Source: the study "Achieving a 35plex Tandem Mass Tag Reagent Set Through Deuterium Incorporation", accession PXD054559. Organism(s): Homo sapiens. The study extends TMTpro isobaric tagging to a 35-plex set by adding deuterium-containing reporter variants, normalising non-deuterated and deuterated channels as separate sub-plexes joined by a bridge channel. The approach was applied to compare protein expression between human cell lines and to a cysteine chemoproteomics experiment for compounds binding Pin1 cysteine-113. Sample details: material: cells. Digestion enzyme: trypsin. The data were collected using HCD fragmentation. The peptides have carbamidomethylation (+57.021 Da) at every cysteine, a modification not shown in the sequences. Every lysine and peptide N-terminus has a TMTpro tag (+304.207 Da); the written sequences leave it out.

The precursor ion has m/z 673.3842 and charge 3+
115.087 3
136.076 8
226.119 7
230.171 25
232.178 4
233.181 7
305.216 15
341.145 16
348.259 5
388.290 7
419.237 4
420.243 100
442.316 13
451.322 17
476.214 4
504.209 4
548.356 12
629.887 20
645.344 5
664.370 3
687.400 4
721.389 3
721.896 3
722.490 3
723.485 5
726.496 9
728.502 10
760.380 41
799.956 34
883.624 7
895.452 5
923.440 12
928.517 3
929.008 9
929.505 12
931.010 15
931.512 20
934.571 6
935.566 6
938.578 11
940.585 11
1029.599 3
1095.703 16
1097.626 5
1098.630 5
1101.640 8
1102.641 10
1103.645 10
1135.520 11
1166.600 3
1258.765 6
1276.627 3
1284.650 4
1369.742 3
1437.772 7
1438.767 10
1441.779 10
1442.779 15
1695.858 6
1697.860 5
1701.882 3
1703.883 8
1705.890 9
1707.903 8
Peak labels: 451.322 [y(1)+], 883.624 [y(2)+], 442.316 [y(2)++], 1095.703 [y(4)+], 548.356 [y(4)++], 1258.765 [y(5)+], 629.887 [y(5)++], 687.400 [y(6)++], 799.956 [y(8)++], 420.243 [b(1)+], 760.380 [b(4)+], 923.440 [b(5)+], 1135.520 [b(7)+], 895.452 [a(5)+], 226.119 [PQ internal], 341.145 [PQD internal], 504.209 [PQDY internal], 136.076 [imm(Y)], 305.216 [whole tag]
Assignment: DPQDYPDKK
How sure: confident
Not ruled out: none in contention
Modified residues: only the fixed ones; Intensity explained: 52%; Bonds covered: 6 of 8; Protein match: DNA polymerase alpha catalytic subunit (POLA1, P09884); Position in protein: 1142-1150; Organism: Homo sapiens; Neutral mass: 2017.131 Da